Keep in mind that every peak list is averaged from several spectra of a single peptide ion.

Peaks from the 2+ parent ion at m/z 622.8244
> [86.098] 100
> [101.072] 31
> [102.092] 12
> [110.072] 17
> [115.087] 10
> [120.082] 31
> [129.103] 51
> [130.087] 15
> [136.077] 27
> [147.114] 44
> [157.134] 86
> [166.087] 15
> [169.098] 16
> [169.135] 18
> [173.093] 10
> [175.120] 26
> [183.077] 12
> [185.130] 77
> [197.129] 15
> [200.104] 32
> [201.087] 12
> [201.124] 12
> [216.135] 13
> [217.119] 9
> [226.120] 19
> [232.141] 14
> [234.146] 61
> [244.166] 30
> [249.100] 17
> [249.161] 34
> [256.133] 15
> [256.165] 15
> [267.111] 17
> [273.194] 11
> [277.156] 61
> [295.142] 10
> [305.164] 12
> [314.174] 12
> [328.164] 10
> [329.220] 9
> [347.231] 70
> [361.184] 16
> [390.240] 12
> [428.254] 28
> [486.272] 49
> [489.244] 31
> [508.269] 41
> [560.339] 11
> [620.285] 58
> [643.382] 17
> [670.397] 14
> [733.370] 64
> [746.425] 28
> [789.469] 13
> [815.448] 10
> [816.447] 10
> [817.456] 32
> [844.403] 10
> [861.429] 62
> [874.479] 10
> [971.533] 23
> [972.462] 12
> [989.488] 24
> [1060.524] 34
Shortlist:
1. ALAQQLMQERG 0.70
2. ALAQQLMQE(+57.02)R 0.20
The evidence is split between these peptides.
Explained peaks for the leading candidate: 86.098 (imm L/I); 101.072 (imm Q); 157.134 (a2); 185.130 (b2); 232.141 (y2); 256.165 (b3); 328.164 (internal-AQQ); 361.184 (y3); 489.244 (y4); 620.285 (y5); 733.370 (y6); 844.403 (y7-NH3); 861.429 (y7); 972.462 (y8-NH3); 989.488 (y8); 1060.524 (y9)

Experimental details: Organism(s): Escherichia coli. MS2 fragmentation method: HCD.